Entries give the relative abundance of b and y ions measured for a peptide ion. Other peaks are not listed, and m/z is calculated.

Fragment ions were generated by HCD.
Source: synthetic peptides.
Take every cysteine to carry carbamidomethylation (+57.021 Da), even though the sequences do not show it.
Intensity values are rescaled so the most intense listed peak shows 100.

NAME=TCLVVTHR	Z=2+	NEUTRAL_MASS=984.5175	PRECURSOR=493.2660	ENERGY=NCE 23
(175.1190, 7) "y1" | (262.0856, 74) "b2" | (312.1779, 10) "y2" | (362.7269, 8) "y6²⁺" | (375.1697, 43) "b3"
(413.2256, 30) "y3" | (442.7422, 25) "y7²⁺" | (474.2381, 25) "b4" | (512.2939, 62) "y4" | (573.3065, 8) "b5"
(611.3624, 68) "y5" | (674.3542, 1) "b6" | (724.4464, 100) "y6" | (811.4131, 4) "b7"

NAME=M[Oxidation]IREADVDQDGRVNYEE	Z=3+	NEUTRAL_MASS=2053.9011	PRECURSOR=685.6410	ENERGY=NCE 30
(148.0604, 82) "y1" | (261.1267, 1) "b2" | (277.1030, 13) "y2" | (366.6709, 18) "b6²⁺" | (416.2051, 5) "b7²⁺"
(417.2278, 3) "b3" | (440.1664, 7) "y3" | (473.7186, 17) "b8²⁺" | (537.7479, 3) "b9²⁺" | (555.2465, 1) "y9²⁺"
(595.2614, 3) "b10²⁺" | (617.3076, 6) "b5" | (701.8226, 24) "b12²⁺" | (732.3345, 74) "b6" | (751.3568, 13) "b13²⁺"
(808.3783, 100) "b14²⁺" | (809.3788, 41) "y6" | (831.4029, 29) "b7" | (866.4003, 18) "y7" | (889.9100, 60) "b15²⁺"
(946.4299, 37) "b8" | (954.4313, 62) "b16²⁺" | (954.4401, 62) "y16²⁺" | (981.4272, 20) "y8" | (1074.4884, 2) "b9"
(1109.4858, 6) "y9" | (1189.5154, 7) "b10" | (1224.5127, 4) "y10"

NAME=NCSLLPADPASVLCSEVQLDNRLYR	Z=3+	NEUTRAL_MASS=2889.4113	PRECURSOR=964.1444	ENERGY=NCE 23
(175.1190, 1) "y1" | (275.0808, 12) "b2" | (362.1129, 5) "b3" | (475.1969, 11) "b4" | (588.2810, 13) "b5"
(721.4104, 1) "y5" | (871.3978, 1) "b8" | (1010.5176, 15) "y17²⁺" | (1068.0311, 2) "y18²⁺" | (1103.5497, 2) "y19²⁺"
(1152.0760, 100) "y20²⁺" | (1208.6180, 18) "y21²⁺" | (1265.1602, 5) "y22²⁺" | (1308.6761, 8) "y23²⁺"